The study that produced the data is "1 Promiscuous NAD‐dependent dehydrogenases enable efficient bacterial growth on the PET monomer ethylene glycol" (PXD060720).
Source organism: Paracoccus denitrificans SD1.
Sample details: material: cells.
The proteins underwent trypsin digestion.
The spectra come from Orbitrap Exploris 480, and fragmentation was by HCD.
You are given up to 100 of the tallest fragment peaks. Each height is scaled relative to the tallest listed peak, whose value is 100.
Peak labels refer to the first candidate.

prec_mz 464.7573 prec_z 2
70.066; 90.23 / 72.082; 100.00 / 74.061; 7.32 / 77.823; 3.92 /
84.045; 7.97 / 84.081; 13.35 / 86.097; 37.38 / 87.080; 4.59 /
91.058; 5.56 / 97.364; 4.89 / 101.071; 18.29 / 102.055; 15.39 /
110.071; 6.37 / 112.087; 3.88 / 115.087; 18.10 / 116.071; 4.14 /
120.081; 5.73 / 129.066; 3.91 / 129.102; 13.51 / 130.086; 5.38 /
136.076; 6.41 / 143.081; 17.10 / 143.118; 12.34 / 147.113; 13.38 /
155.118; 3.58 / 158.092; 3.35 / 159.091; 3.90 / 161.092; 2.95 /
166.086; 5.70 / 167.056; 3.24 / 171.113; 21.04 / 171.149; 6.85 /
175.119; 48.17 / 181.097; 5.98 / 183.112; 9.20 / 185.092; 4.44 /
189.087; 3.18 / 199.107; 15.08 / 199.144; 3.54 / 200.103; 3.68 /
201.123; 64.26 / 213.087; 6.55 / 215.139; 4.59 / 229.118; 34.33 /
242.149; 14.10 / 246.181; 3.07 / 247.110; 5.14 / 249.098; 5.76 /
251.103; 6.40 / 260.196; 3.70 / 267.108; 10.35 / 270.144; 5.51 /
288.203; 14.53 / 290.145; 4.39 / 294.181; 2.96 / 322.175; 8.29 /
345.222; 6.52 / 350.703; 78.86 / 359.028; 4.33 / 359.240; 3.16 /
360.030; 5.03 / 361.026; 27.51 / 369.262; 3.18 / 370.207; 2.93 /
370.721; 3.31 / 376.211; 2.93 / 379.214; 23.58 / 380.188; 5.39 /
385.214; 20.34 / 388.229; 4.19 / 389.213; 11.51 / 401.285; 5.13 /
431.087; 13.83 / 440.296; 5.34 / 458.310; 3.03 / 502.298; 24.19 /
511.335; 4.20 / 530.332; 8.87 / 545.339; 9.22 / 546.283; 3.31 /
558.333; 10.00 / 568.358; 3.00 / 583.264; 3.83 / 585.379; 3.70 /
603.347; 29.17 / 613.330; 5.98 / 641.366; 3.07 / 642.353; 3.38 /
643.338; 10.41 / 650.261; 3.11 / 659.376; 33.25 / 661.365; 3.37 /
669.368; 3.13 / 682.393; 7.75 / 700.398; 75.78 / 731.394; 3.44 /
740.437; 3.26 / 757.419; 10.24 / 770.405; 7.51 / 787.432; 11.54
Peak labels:
mz,ion
175.119,y1 +R
290.145,y2 +D
389.213,y3 +V
502.298,y4 +L
603.347,y5 +T
700.398,y6 +P
350.703,y6²⁺
229.118,b2 +VE
158.092,y1-NH3
682.393,y6-H2O
201.123,a2
181.097,PT-H2O internal
199.107,PT internal
215.139,TL internal
70.066,immonium P
72.082,immonium V
74.061,immonium T
84.045,immonium E-H2O
86.097,immonium L/I
102.055,immonium E
112.087,immonium R-NH3
First choice: VEPTLVDR
Estimated confidence: confident
Could also be: none
Mass error: -2.7 ppm; Matched intensity: 53%; Backbone bonds with an ion: 6 of 7; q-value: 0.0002; Protein: Penicillin-binding protein 1A (Pden_1816, A1B319); Location: 606-613; Organism: Paracoccus denitrificans; Neutral mass: 927.500 Da
Probably mixed in: VAPDSVAIR [z=2] - b2 171.113, y2 288.203, y3 359.240, y4 458.310, y5 545.339, y7 757.419